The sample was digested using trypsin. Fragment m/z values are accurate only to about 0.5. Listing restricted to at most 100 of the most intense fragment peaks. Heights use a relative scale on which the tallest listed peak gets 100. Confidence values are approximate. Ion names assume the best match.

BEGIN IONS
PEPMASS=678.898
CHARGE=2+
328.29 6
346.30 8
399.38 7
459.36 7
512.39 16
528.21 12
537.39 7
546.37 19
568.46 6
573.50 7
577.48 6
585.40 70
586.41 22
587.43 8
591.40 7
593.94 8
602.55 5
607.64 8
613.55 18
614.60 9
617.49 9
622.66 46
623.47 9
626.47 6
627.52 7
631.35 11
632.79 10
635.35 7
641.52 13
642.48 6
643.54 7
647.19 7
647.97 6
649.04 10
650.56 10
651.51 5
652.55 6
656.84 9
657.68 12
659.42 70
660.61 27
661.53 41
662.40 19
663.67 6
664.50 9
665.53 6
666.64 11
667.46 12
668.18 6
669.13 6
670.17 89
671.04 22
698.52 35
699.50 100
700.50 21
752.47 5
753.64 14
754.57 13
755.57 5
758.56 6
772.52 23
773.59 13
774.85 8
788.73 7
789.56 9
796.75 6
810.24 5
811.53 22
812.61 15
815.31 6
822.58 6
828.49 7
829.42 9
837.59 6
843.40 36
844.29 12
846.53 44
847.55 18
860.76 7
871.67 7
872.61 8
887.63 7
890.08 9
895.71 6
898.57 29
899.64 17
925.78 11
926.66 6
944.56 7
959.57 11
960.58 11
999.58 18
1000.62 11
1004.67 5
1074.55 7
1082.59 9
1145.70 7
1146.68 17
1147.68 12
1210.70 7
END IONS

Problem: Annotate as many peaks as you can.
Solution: y5 (585.40), y6 (698.52), y7 (811.53), y8 (898.57), y9 (999.58), y10 (1146.68), y11^2+ (622.66), b4 (459.36), b5 (546.37), b6 (659.42), b7 (772.52), b10 (1082.59), b11 (1210.70), parent-H2O^2+ (670.17), y5 iso1 (586.41), b6 iso1 (660.61), b7 iso1 (773.59), y8 iso1 (899.64), y9 iso1 (1000.62), y10 iso1 (1147.68)

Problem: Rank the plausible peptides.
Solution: LPFTSLLPNVQK (confidence 99%)

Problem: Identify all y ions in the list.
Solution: y5, y6, y7, y8, y9, y10 and y11.

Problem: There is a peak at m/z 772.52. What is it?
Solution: The annotation at m/z 772.52 is b7, which stands for the first 7 residues (LPFTSLL), charge 1+.

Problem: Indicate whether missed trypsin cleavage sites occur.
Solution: None.

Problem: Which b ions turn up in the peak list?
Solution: b4, b5, b6, b7, b10 and b11.